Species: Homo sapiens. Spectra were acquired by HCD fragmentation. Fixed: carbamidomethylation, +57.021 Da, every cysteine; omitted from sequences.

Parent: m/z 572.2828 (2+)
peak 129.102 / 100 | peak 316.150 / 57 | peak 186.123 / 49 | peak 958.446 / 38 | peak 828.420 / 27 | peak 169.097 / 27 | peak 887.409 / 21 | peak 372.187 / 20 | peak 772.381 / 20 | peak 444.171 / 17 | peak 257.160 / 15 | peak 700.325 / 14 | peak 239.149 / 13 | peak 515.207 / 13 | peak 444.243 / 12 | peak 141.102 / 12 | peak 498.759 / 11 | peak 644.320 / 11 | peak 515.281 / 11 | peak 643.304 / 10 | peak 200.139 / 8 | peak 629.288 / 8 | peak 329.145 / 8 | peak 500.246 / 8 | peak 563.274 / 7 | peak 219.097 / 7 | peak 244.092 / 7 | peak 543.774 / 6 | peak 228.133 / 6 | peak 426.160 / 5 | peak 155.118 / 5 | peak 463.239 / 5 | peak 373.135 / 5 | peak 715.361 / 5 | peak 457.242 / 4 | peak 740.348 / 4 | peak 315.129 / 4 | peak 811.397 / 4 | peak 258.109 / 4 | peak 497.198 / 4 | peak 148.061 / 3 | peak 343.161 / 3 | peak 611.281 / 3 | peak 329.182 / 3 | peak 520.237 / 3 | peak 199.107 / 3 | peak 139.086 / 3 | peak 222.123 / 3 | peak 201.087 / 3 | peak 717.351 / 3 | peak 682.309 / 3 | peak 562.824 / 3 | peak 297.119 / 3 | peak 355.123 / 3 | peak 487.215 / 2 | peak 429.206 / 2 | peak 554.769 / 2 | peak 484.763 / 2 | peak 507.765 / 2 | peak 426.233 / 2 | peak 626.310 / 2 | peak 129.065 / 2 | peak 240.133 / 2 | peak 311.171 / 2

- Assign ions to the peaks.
  148.061: y1 +E | 219.097: y2 +A | 316.150: y3 +P | 444.243: y4 +K | 515.281: y5 +A | 644.320: y6 +E | 715.361: y7 +A | 772.381: y8 +G | 887.409: y9 +D | 958.446: y10 +A | 543.774: y11^2+ +K | 186.123: b2 +GK | 257.160: b3 +A | 372.187: b4 +D | 429.206: b5 +G | 500.246: b6 +A | 629.288: b7 +E | 700.325: b8 +A | 828.420: b9 +K | 463.239: b10^2+ +P | 498.759: b11^2+ +A | 201.087: y2-18 | 426.233: y4-18 | 626.310: y6-18 | 169.097: b2-17 | 239.149: b3-18 | 240.133: b3-17 | 611.281: b7-18 | 682.309: b8-18 | 811.397: b9-17 | 563.274: parent-18^2+ | 129.065: int GA | 200.139: int KA | 244.092: int ADG | 258.109: int GAE | 311.171: int EAK-18 | 315.129: int ADGA | 329.145: int GAEA | 329.182: int EAK | 373.135: int DGAE

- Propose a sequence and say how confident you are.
  GKADGAEAKPAE
Confidence: 0.99
Other contenders: none close

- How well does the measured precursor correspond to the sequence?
  Theoretical m/z 572.2857; mass error -5.0 ppm.

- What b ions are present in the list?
  b2, b3, b4, b5, b6, b7, b8, b9, b10 and b11.

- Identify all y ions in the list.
  y1, y2, y3, y4, y5, y6, y7, y8, y9, y10 and y11.

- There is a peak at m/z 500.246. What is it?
  Ion b6 is the peak at m/z 500.246: the first 6 residues (GKADGA), charge 1+.